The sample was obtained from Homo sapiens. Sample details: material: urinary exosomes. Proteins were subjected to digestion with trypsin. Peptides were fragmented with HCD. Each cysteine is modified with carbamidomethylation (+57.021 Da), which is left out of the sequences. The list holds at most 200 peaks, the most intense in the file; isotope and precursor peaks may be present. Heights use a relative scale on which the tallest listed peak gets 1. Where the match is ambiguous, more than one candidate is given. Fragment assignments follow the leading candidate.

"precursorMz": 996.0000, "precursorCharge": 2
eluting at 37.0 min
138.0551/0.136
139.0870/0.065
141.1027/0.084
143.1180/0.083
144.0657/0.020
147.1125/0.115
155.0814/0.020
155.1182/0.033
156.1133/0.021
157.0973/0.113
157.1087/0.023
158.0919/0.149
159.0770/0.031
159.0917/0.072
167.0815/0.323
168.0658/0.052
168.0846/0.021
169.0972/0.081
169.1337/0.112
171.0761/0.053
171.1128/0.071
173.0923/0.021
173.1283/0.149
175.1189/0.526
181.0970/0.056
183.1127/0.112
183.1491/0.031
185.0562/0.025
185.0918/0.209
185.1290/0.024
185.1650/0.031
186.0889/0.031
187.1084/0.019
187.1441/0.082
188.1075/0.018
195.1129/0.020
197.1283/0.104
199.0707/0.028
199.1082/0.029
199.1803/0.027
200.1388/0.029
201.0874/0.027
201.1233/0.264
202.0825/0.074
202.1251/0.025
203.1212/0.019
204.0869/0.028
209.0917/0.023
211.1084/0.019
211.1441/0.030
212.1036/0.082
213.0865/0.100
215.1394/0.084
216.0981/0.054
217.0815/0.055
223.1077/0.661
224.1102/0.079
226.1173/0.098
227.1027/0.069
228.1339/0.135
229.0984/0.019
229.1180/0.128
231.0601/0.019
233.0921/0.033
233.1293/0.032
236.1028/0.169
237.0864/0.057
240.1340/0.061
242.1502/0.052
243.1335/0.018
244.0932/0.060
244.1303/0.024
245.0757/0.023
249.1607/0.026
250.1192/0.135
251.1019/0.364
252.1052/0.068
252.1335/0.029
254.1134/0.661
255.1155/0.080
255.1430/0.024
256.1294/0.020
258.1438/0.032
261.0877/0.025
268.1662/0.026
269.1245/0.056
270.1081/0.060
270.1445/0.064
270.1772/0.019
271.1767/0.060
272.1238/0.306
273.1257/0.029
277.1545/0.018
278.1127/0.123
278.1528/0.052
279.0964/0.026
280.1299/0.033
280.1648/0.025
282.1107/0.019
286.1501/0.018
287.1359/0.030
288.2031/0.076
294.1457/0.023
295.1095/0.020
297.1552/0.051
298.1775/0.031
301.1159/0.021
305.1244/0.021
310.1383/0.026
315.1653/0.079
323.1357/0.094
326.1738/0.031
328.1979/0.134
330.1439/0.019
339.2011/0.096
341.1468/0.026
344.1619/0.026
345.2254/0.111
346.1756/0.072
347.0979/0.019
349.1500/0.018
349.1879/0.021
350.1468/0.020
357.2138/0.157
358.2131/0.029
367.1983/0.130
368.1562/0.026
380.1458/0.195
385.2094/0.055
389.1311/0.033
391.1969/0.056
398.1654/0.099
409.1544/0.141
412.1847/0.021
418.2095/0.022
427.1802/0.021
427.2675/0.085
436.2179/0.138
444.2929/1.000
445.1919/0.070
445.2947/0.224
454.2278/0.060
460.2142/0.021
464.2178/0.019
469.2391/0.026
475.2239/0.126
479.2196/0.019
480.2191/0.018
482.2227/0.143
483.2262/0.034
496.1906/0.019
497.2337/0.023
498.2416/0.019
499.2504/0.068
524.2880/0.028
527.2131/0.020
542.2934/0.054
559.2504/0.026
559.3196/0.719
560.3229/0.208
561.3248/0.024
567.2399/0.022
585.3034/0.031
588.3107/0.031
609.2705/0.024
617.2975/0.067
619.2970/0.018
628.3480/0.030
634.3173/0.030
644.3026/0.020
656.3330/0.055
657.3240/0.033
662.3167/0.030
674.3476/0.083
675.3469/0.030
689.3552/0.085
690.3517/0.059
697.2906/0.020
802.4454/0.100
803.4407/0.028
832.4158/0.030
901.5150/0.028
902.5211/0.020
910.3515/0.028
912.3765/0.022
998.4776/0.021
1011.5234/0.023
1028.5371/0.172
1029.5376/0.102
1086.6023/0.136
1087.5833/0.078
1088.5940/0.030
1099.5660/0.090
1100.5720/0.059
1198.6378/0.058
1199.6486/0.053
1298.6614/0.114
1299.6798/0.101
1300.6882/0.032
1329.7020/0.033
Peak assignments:
- 175.1189: y1
- 288.2031: y2
- 345.2254: y3
- 444.2929: y4
- 559.3196: y5
- 674.3476: y6
- 832.4158: y8
- 1028.5371: y10
- 1099.5660: y11
- 1198.6378: y12
- 185.0918: b2
- 272.1238: b3
- 385.2094: b4
- 499.2504: b5
- 662.3167: b6
- 157.1087: y1-H2O
- 158.0919: y1-NH3
- 271.1767: y2-NH3
- 328.1979: y3-NH3
- 427.2675: y4-NH3
- 542.2934: y5-NH3
- 656.3330: y6-H2O
- 657.3240: y6-NH3
- 167.0815: b2-H2O
- 254.1134: b3-H2O
- 367.1983: b4-H2O
- 482.2227: b5-NH3
- 644.3026: b6-H2O
- 157.0973: a2
- 244.1303: a3
- 357.2138: a4
- 634.3173: a6
- 141.1027: int AP-CO
- 143.1180: int VA-CO
- 159.0770: int TG
- 169.0972: int AP
- 169.1337: int PV-CO
- 171.1128: int VA
- 173.1283: int SI-CO
- 183.1127: int SI-H2O
- 197.1283: int PV
- 200.1388: int IN-CO
- 201.1233: int SI
- 228.1339: int IN
- 231.0601: int N[+0.9840]D
- 240.1340: int VTG-H2O
- 250.1192: int NY-CO
- 258.1438: int VTG
- 268.1662: int VAP
- 278.1127: int NY
- 280.1648: int PVT-H2O
- 295.1095: int YM
- 297.1552: int SIN-H2O
- 298.1775: int PVT
- 315.1653: int SIN
- 389.1311: int TGN[+0.9840]D
- 391.1969: int INY
- 409.1544: int NYM
- 168.0846: b2-H2O 13C
- 202.1251: int SI 13C
- 255.1155: b3-H2O 13C
- 273.1257: b3 13C
- 445.2947: y4 13C
- 483.2262: b5-NH3 13C
- 560.3229: y5 13C
- 561.3248: y5 13C2
- 675.3469: y6 13C
- 1029.5376: y10 13C
- 1100.5720: y11 13C
- 1199.6486: y12 13C
Interpretation: PSSINYMVAPVTGN[+0.9840]DVGIR
Confidence in the match: firm, 99%
Alternative assignments: none in contention
Modified residues: deamidation on N14 | Formula: C86H139N23O29S | Monoisotopic mass: 1989.9830 Da | Mass error: +1.2 ppm | Bonds covered: 15 of 18 | Species: Homo sapiens | Measured neutral mass: 1989.985 Da | Residues whose order the peaks leave open: P1-S2, P10-V11, T12-G13